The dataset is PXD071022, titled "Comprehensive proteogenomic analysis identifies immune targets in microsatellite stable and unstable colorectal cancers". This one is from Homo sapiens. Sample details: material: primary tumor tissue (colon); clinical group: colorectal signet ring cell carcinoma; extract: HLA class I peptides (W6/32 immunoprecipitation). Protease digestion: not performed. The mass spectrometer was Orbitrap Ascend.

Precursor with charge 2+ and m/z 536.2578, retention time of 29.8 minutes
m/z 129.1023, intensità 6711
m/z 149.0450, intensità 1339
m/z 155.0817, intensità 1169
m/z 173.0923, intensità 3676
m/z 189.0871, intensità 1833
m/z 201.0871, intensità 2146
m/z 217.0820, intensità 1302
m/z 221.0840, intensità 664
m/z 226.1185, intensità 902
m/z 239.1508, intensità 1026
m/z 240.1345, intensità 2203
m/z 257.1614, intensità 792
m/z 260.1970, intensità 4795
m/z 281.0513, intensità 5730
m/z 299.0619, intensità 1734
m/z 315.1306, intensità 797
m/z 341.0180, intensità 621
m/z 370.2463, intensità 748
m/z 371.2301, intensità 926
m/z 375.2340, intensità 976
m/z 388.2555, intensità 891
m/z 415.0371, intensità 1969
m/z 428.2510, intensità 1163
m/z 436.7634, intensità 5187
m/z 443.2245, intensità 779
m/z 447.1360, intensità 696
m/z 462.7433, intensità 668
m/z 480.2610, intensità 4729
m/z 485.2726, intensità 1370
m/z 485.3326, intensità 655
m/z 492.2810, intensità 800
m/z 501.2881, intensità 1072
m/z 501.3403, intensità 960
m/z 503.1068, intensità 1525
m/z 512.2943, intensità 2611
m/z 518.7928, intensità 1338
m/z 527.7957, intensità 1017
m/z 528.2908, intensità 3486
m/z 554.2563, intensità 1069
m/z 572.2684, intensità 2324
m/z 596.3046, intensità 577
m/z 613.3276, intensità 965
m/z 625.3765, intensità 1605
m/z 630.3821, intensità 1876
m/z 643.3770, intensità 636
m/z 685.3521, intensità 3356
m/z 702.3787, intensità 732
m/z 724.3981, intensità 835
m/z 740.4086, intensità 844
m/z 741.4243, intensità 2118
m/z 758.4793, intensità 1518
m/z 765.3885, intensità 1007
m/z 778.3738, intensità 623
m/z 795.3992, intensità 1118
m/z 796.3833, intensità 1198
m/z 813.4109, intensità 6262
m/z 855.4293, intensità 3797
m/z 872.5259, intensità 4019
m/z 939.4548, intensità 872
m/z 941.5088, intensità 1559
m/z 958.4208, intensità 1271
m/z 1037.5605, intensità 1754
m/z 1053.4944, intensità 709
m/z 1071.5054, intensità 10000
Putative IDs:
1) SEDDIHRSI (confidence 0.90)
Theoretical neutral mass: 1070.4993 Da
Precursor error: +1.7 ppm
Intensity explained: 19%
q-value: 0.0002
Observed mass: 1070.501 Da
Residues whose order the peaks leave open: S1-E2, R7-I9
Ion assignments: a2 = 189.0871 | b2 = 217.0820 | y3 = 375.2340 | b4 = 447.1360 | y4 = 512.2943 | y5 = 625.3765 | y6 = 740.4086 | y7 = 855.4293 | p = 1071.5054